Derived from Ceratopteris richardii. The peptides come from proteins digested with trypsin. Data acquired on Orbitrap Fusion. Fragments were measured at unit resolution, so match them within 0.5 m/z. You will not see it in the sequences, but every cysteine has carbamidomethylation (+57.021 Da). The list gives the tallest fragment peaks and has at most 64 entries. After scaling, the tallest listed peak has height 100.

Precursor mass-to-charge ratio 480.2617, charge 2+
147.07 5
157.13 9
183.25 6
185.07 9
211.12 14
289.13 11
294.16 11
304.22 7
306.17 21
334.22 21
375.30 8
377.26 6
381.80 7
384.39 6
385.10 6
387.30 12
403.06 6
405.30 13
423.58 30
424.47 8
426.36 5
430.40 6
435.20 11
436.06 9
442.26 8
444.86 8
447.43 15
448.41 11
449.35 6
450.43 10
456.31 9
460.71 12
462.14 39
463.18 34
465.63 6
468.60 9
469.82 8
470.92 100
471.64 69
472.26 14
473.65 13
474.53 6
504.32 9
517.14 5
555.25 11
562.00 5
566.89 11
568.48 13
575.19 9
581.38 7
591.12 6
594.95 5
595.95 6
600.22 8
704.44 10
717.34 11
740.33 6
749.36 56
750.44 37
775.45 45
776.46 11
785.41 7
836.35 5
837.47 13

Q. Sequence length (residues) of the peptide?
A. Peptide length = 9 residues.

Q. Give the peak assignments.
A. 304.22 [y2], 405.30 [y3], 504.32 [y4], 575.19 [y5], 704.44 [y6], 775.45 [y7], 444.86 [y8++], 185.07 [b2], 385.10 [b4], 456.31 [b5], 555.25 [b6], 785.41 [b8], 157.13 [a2 or y1-H2O], 470.92 [precursor-H2O++], 776.46 [y7 isotope]

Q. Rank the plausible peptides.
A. ALAEAVTER (confident, 99%)